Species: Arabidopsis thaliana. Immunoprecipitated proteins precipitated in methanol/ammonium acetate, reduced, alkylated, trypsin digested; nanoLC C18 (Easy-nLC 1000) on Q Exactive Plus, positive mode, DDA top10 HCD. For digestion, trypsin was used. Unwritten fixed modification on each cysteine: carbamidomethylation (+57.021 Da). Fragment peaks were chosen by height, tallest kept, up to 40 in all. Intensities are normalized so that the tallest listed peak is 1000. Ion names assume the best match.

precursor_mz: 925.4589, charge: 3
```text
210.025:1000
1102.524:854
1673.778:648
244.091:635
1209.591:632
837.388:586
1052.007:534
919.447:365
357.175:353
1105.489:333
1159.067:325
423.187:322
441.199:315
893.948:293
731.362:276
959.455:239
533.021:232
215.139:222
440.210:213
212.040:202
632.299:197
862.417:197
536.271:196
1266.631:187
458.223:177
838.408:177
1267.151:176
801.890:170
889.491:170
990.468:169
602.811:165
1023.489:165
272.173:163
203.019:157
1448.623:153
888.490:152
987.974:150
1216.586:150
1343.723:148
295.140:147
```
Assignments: y5 (632.299), y6 +V (731.362), y7 +M (862.417), y8 +Q (990.468), y9 +D (1105.489), y12 +DEV (1448.623), y14 +PK (1673.778), y14^2 (837.388), y17^2 +STL (987.974), y18^2 +A (1023.489), y19^2 +G (1052.007), y20^2 +T (1102.524), y21^2 +I (1159.067), y22^2 +T (1209.591), b2 +QD (244.091), b3 +I (357.175), b4 +T (458.223), y7-NH3^2 (423.187), b4-H2O (440.210), b4-NH3 (441.199), prec-H2O^3 (919.447), internal IT (215.139)
Ranking:
* QDITITGASTLPKDEVDQMVQEAER - 0.99
Calculated mass: 2773.3440 Da; Cleavages seen: 14 of 24; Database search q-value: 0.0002; Neutral mass: 2773.355 Da; Residues the ladder does not order: Q1-D2, S9-L11, P12-K13, D14-V16, Q21-R25